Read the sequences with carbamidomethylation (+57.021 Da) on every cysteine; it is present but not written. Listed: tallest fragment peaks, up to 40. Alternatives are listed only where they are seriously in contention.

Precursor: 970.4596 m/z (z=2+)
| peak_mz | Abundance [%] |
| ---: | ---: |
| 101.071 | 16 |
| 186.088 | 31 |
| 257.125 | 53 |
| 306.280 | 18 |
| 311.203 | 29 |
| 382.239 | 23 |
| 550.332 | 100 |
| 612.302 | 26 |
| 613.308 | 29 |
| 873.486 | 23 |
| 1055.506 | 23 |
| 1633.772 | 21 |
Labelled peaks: 101.071 [imm Q]; 186.088 [b2]; 257.125 [b3]; 311.203 [y3]; 382.239 [y4]; 550.332 [y6]; 613.308 [y13^2+]; 1055.506 [y11]
Proposed peptide: NAASQQDAVTEGAM[Oxidation]PAATGK[Label:13C(6)] (90%)
Mods: oxidation on M14 and a heavy SILAC label on K20
Monoisotopic mass: 1938.9048 Da
Precursor error: -0.1 ppm
Backbone bonds with an ion: 7 of 19
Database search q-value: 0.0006
Protein match: Myb-binding protein 1A (Mybbp1a, Q7TPV4)
Position in protein: 1195-1214
Species: Mus musculus
Observed mass: 1938.905 Da
Order not fixed by the main ion series: N1-A2, S4-D7, A8-V9, T10-M14, P15-A16, T18-K20

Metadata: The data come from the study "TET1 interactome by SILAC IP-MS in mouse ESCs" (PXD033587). The biological source of the sample is Mus musculus. FLAG immunoprecipitation, SDS elution, SDS-PAGE with 5-7 gel slices per lane, trypsin digestion; nano reverse-phase C18 LC, LTQ-Orbitrap Velos with CID; SILAC light versus heavy (Lys6 or Lys8/Arg10) label swap. The sample: material: embryonic stem cells; silac mix: Tet1 FLAG IP (light) vs empty vector IP (heavy). Peptides were generated by digestion with trypsin. Acquired on LTQ Orbitrap Velos with HCD.